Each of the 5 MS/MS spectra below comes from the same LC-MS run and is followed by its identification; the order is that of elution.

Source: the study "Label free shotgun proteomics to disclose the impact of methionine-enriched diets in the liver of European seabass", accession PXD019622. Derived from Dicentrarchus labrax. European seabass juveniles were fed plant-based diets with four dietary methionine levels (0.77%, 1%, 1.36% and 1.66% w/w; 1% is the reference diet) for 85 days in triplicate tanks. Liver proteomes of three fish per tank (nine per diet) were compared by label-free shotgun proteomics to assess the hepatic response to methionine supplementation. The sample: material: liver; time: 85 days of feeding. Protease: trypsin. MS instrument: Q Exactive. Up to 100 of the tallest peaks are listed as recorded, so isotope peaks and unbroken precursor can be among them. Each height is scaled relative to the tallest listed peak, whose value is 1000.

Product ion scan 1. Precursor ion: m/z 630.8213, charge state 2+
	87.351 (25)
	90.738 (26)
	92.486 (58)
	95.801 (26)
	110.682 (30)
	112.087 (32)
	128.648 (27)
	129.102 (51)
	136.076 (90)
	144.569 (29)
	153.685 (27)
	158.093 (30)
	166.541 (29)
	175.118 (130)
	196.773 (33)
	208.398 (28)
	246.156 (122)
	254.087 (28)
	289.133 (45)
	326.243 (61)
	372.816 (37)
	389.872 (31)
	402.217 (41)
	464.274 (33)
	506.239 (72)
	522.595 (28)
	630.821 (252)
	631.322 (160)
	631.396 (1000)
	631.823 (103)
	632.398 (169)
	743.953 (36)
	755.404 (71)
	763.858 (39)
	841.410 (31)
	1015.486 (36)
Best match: RLQIEDMEAR
Confidence: 0.90
Modified residues: none
Share of listed intensity explained: 33%
Bond coverage: 3 of 9
What each peak is:
630.821: precursor++
631.322: precursor++ M+1
175.118: y1
246.156: y2
631.823: precursor++ M+2
506.239: y4
755.404: b6
1015.486: b8
112.087: imm(R-NH3)
158.093: y1-NH3

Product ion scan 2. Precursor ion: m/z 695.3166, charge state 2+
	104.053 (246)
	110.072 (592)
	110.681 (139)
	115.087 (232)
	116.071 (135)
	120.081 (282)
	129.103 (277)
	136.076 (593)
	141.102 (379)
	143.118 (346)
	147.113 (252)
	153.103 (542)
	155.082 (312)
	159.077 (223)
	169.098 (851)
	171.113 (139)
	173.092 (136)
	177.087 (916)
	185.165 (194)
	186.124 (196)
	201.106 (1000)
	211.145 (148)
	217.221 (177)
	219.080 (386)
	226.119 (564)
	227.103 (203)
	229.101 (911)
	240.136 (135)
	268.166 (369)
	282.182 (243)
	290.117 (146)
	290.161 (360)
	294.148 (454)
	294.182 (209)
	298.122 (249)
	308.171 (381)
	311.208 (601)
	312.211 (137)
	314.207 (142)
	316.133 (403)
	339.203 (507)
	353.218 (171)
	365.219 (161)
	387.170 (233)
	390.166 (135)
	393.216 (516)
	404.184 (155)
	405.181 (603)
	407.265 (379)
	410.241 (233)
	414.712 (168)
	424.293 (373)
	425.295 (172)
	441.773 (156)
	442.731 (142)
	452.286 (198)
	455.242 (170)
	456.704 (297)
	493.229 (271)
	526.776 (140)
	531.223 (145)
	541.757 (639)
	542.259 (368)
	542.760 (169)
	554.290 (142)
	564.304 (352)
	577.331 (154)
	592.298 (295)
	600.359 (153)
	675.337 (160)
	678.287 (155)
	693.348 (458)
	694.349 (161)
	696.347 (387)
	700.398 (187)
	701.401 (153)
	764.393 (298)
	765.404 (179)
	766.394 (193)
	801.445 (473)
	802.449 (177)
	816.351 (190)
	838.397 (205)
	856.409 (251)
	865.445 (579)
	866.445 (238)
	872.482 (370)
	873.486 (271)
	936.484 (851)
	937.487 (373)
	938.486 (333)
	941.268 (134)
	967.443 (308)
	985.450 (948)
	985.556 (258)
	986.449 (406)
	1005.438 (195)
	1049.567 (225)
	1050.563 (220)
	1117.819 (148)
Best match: GIHFHTYEPMSA
Confidence: 0.99
Modified residues: none
Share of listed intensity explained: 37%
Bond coverage: 9 of 11
What each peak is:
985.450: b8
177.087: y2
541.757: b9++
405.181: y4
136.076: imm(Y)
110.072: imm(H)
153.103: b2-H2O
693.348: b6
986.449: b8 M+1
316.133: int PMS
308.171: b3
542.259: b9++ M+1
290.161: b3-H2O
564.304: a5
143.118: a2
967.443: b8-H2O
592.298: b5
120.081: imm(F)
493.229: b8++
856.409: b7
298.122: int PMS-H2O
104.053: imm(M)
387.170: y4-H2O
159.077: y2-H2O
838.397: b7-H2O
455.242: b4
542.760: b9++ M+2
694.349: b6 M+1
675.337: b6-H2O
290.117: y3-H2O
531.223: int HTYE
171.113: b2
390.166: int YEP
Looks chimeric with: LGPALATGNTVVM(ox)K, charge 2, m/z 694.38; its peaks: y1 147.113, b3 268.166, y2 294.148, b4 339.203, y3 393.216, b5 452.286, y7 764.393, y8 865.445, y9 936.484, y10 1049.567

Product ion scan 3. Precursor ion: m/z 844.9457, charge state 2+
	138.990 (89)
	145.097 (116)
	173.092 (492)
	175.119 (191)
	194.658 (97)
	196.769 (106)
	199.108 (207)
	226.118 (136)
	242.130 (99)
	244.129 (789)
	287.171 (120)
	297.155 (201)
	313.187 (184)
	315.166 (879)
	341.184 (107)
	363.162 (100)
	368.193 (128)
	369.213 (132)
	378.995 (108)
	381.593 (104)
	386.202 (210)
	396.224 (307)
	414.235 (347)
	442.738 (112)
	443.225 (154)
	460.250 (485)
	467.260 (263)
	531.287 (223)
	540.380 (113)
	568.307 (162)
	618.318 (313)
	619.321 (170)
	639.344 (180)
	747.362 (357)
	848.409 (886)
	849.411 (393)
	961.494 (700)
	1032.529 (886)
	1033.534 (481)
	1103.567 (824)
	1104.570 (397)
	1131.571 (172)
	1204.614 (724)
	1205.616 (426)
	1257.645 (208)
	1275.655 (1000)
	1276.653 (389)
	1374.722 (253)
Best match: TAAAVATAAITESAPTSR
Confidence: 0.99
Modified residues: none
Share of listed intensity explained: 89%
Bond coverage: 14 of 17
What each peak is:
1275.655: y13
848.409: y8
1032.529: y10
315.166: b4
1103.567: y11
244.129: b3
1204.614: y12
961.494: y9
173.092: b2
460.250: y4
1033.534: y10 M+1
1205.616: y12 M+1
1104.570: y11 M+1
849.411: y8 M+1
1276.653: y13 M+1
747.362: y7
414.235: b5
618.318: y6
396.224: b5-H2O
467.260: b6-H2O
1374.722: y14
531.287: y5
1257.645: y13-H2O
199.108: int PT
297.155: b4-H2O
175.119: y1
313.187: int AAAV
639.344: b8-H2O
619.321: y6 M+1
568.307: b7-H2O
443.225: y4-NH3
226.118: b3-H2O
287.171: a4
145.097: a2

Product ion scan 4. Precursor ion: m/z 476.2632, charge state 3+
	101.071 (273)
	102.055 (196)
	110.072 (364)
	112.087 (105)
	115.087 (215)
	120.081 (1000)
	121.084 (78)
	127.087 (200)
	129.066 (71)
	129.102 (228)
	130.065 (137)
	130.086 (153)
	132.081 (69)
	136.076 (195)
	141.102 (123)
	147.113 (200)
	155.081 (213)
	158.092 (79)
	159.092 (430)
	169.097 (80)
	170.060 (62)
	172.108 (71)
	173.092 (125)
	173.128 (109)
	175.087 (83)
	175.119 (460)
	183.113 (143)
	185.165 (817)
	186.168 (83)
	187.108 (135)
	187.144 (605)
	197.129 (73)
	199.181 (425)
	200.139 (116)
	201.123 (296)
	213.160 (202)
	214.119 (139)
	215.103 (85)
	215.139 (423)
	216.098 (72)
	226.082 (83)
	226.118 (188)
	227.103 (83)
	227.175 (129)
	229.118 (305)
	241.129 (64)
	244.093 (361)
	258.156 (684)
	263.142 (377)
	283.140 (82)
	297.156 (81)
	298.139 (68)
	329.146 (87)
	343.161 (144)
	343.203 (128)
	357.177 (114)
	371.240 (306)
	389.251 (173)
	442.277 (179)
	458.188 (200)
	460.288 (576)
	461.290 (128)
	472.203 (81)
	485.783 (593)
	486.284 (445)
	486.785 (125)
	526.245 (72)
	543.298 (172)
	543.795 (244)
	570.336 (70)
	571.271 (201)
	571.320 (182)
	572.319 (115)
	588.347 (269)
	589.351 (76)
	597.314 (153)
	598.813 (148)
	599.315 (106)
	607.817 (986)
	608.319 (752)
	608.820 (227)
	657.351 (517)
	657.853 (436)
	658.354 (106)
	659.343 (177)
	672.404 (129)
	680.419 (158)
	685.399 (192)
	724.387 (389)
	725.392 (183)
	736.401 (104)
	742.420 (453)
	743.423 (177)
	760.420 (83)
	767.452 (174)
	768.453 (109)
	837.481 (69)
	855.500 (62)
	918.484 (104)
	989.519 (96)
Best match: IVEDWSGLRPVR
Confidence: 0.95
Modified residues: none
Share of listed intensity explained: 35%
Bond coverage: 6 of 11
What each peak is:
607.817: y10++
185.165: a2
608.319: y10++ M+1
485.783: y8++
657.351: y11++
175.119: y1
486.284: y8++ M+1
657.853: y11++ M+1
159.092: imm(W)
371.240: y3
608.820: y10++ M+2
213.160: b2
102.055: imm(E)
767.452: y7-NH3
543.298: y9++
680.419: y6-NH3
598.813: y10-H2O++
486.785: y8++ M+2
768.453: y7-NH3 M+1
658.354: y11++ M+2
599.315: y10-H2O++ M+1
112.087: imm(R-NH3)
186.168: a2 M+1
158.092: y1-NH3
Looks chimeric with: IDVNEIGPQALTR, charge 3, m/z 475.93; its peaks: b2 229.118, y3 389.251, y4 460.288, b5 571.271, y5 588.347, y6 685.399, y7 742.420, y8 855.500

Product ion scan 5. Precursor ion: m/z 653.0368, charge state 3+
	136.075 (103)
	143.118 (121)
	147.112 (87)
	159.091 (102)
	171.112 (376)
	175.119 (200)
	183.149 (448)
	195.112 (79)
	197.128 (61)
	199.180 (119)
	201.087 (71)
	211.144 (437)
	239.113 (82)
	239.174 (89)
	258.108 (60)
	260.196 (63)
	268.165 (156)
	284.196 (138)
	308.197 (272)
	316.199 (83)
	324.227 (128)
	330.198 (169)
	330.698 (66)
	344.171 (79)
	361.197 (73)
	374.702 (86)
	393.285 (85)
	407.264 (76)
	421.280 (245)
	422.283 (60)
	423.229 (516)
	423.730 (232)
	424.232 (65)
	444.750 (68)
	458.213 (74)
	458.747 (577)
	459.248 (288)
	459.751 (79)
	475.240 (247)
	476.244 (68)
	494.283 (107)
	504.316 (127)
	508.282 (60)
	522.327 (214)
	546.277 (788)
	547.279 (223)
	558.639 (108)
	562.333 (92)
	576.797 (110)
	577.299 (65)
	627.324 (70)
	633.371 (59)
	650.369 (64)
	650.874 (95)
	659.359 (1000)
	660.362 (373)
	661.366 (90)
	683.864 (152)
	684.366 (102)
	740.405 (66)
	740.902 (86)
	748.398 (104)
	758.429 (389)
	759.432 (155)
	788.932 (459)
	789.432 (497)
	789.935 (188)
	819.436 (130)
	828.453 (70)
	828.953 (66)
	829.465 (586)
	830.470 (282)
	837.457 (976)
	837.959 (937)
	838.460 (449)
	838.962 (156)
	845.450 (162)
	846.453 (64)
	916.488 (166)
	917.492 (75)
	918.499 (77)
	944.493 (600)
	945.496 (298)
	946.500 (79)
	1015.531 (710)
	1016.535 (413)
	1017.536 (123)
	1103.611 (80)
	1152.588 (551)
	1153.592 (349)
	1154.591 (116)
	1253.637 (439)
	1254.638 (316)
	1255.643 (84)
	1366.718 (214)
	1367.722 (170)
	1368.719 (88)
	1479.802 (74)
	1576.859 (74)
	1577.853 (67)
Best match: LGLPPILTHADAVLANWR
Confidence: 0.99
Modified residues: none
Share of listed intensity explained: 80%
Bond coverage: 16 of 17
What each peak is:
659.359: y5
837.457: y15++
837.959: y15++ M+1
546.277: y4
1015.531: y9
944.493: y8
829.465: y7
1152.588: y10
789.432: y14++ M+1
788.932: y14++
838.460: y15++ M+2
183.149: int LP-CO
1253.637: y11
211.144: int LP
1016.535: y9 M+1
758.429: y6
171.112: b2
660.362: y5 M+1
1153.592: y10 M+1
1254.638: y11 M+1
945.496: y8 M+1
830.470: y7 M+1
308.197: int LPP
475.240: y3
421.280: int LPPI
547.279: y4 M+1
1366.718: y12
522.327: int PPILT
175.119: y1
789.935: y14++ M+2
1367.722: y12 M+1
268.165: int GLP
838.962: y15++ M+3
759.432: y6 M+1
683.864: y12++
284.196: b3
324.227: int PIL
1017.536: y9 M+2
143.118: a2
1154.591: y10 M+2
576.797: y10++
558.639: y15+++
684.366: y12++ M+1
159.091: imm(W)
562.333: int PILTH
661.366: y5 M+2
1368.719: y12 M+2
740.902: y13++ M+1
1255.643: y11 M+2
239.113: int TH
946.500: y8 M+2
195.112: int PP
344.171: y2-NH3
458.213: y3-NH3
1479.802: y13
1576.859: y14
361.197: y2
828.453: y15-H2O++
627.324: y11++
476.244: y3 M+1
1577.853: y14 M+1
740.405: y13++
828.953: y15-H2O++ M+1
577.299: y10++ M+1
422.283: int LPPI M+1
258.108: int ADA
633.371: int PILTHA